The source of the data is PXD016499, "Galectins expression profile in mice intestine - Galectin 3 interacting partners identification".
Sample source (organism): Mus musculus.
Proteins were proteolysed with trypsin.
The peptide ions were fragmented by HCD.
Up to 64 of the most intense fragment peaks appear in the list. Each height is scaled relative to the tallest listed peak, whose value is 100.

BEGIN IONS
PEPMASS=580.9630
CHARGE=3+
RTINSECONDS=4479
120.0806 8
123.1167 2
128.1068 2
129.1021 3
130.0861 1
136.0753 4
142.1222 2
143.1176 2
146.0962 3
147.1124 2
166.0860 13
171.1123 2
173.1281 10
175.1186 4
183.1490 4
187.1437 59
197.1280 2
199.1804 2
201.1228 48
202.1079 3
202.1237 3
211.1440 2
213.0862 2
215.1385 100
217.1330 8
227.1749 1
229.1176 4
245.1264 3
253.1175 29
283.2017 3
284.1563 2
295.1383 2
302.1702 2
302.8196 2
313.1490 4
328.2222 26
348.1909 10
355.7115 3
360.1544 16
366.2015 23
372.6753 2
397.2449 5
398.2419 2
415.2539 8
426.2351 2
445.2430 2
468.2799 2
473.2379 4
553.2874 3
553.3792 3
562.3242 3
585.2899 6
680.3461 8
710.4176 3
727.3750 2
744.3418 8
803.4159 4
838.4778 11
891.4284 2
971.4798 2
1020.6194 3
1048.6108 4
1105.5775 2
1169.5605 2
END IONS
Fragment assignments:
* 120.0806 = immonium F
* 146.0962 = a1
* 175.1186 = y1
* 217.1330 = a2
* 245.1264 = b2
* 360.1544 = b3
* 372.6753 = y6++
* 445.2430 = a4
* 473.2379 = b4
* 553.2874 = y10-CH4SO++
* 585.2899 = y10++
* 680.3461 = y6-CH4SO
* 744.3418 = y6
* 971.4798 = y8
* 1105.5775 = y10-CH4SO
* 1169.5605 = y10
Sequences that fit:
1) (+26)-FADIVPTNLPHM(ox)TSR - doubtful
Neutral mass: 1739.867 Da